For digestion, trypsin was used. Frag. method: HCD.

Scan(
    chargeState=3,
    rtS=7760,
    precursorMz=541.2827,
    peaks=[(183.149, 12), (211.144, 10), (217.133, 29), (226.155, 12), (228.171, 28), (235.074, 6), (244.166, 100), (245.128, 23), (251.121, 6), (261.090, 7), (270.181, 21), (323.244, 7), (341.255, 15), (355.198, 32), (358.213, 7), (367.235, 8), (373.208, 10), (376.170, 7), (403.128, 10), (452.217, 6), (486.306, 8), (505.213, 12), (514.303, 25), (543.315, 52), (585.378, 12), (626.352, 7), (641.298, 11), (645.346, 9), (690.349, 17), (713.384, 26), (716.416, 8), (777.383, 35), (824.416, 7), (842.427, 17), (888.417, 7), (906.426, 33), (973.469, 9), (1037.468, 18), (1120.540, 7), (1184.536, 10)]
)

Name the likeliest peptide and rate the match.
VKLPFMESM(+15.99)GLEPK (very strong, 99%)

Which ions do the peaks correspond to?
mz,ion
211.144,b2-NH3+
217.133,int. PF-CO
226.155,y2-H2O+
228.171,b2+
235.074,int. SM(+15.99)
244.166,y2+
245.128,int. PF
261.090,int. ME
323.244,b3-H2O+
341.255,b3+
355.198,y3-H2O+
358.213,int. LPF
373.208,y3+
376.170,int. PFM
486.306,int. KLPF
505.213,int. PFME
543.315,y5+
585.378,b5+
626.352,y6-CH4SO+
641.298,y11++
690.349,y6+
713.384,y7-CH4SO+
716.416,b6+
777.383,y7+
842.427,y8-CH4SO+
888.417,y8-H2O+
906.426,y8+
973.469,y9-CH4SO+
1037.468,y9+
1120.540,y10-CH4SO+
1184.536,y10+

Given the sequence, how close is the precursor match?
m/z (calc) = 541.2825; error = +0.5 ppm.

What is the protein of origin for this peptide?
arsenite-transporting ATPase (CT0980, Q8KDR5), residues 335 to 348.

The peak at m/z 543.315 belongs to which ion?
The identity of the m/z 543.315 peak is y5+: the last 5 residues (GLEPK), charge 1+.